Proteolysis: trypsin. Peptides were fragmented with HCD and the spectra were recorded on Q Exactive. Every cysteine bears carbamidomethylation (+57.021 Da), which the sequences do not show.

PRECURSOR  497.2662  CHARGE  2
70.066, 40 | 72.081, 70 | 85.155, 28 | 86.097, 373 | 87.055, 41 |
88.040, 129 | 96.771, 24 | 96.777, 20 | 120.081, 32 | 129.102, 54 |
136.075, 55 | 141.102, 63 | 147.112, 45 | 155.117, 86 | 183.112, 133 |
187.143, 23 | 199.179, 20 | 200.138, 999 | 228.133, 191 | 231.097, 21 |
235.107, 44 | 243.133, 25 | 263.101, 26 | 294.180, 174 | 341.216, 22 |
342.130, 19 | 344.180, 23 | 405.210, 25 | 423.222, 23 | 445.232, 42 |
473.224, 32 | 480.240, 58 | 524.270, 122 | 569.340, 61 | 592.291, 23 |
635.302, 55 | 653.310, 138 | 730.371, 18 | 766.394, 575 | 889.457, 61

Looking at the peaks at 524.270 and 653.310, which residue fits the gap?
It works out to 129.040, which fits glutamate (E) (residue mass 129.043).

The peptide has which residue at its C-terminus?
It is lysine (K).

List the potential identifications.
NILETEFK - 99%

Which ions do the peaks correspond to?
  200.138 a2
  766.394 y6
  86.097 imm(L/I)
  228.133 b2
  294.180 y2
  653.310 y5
  524.270 y4
  635.302 y5-H2O
  129.102 y1-H2O
  147.112 y1
  87.055 a1
  120.081 imm(F)
  473.224 internal-LETE
  243.133 internal-LE
  405.210 y3-H2O
  423.222 y3
  344.180 internal-LET
  341.216 b3
  231.097 internal-ET